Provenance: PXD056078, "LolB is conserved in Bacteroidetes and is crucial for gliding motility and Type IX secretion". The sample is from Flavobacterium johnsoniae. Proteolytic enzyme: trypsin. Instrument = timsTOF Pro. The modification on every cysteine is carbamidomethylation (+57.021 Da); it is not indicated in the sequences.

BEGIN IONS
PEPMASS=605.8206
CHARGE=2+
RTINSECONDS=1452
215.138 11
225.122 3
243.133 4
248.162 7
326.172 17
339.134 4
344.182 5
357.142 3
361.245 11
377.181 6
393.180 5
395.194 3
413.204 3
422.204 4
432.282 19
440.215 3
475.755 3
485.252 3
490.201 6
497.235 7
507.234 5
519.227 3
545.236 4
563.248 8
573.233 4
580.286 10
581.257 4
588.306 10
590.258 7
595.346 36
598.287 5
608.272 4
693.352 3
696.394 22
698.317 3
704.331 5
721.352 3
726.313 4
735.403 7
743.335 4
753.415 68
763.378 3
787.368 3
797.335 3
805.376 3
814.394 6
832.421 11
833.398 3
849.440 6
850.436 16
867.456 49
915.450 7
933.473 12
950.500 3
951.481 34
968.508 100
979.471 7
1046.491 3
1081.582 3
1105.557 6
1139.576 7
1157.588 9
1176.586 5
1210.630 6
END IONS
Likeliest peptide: EITNGTYALTK
Confidence: 99%
Elemental formula: C53H87N13O19
Theoretical neutral mass: 1209.6241 Da
Stretches of unproven order: T10-K11
Ion assignments: 215.138: a2, 225.122: b2-H2O, 243.133: b2, 248.162: y2, 326.172: b3-H2O, 344.182: b3, 361.245: y3, 393.180: internal-GTYA, 432.282: y4, 440.215: b4-H2O, 475.755: y9-H2O^2+, 497.235: b5-H2O, 595.346: y5, 598.287: b6-H2O, 696.394: y6, 735.403: y7-H2O, 753.415: y7, 849.440: y8-H2O, 850.436: y8-NH3, 867.456: y8, 950.500: y9-H2O, 951.481: y9-NH3, 968.508: y9, 1081.582: y10, 1210.630: p